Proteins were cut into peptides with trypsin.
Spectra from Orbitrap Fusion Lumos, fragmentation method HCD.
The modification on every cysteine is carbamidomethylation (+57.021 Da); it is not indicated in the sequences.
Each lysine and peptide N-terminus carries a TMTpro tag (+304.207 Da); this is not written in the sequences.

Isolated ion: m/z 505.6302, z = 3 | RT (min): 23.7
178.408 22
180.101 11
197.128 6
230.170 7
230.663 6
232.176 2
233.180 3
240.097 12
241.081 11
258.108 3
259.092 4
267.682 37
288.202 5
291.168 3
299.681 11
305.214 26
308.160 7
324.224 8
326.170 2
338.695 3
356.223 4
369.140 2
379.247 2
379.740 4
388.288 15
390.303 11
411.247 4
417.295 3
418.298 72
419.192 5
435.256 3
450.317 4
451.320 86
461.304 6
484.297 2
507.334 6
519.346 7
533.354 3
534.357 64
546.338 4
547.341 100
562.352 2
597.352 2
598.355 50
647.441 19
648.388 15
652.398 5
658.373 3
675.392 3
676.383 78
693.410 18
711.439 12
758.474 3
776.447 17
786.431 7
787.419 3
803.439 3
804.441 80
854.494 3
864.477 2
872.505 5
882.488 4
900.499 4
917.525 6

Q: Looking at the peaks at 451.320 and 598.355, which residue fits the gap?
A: Subtraction gives 147.035, which matches the residue mass of methionine (M) with oxidation (147.035).

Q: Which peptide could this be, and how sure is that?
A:
- LEEQLM[Oxidation]K	99%

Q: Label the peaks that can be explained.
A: 240.097 is internal-EQ-H2O, 241.081 is internal-EE-H2O, 258.108 is internal-EQ, 259.092 is internal-EE, 267.682 is y2-CH4SO++, 291.168 is y2-NH3++, 299.681 is y2++, 305.214 is cleaved tag, 324.224 is y3-CH4SO++, 356.223 is y3++, 390.303 is a1, 418.298 is b1, 451.320 is y1, 484.297 is prec-CH4SO+++, 519.346 is a2, 534.357 is y2-CH4SO, 547.341 is b2, 598.355 is y2, 647.441 is y3-CH4SO, 648.388 is a3, 658.373 is b3-H2O, 676.383 is b3, 711.439 is y3, 776.447 is a4, 786.431 is b4-H2O, 787.419 is b4-NH3, 804.441 is b4, 900.499 is b5-NH3, 917.525 is b5

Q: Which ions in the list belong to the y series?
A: y1, y2 and y3.

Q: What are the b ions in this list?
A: b1, b2, b3, b4 and b5.

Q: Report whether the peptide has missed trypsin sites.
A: Missed sites: 0.

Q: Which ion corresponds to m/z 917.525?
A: The ion at m/z 917.525 is b5, corresponding to the first 5 residues (LEEQL), charge 1+.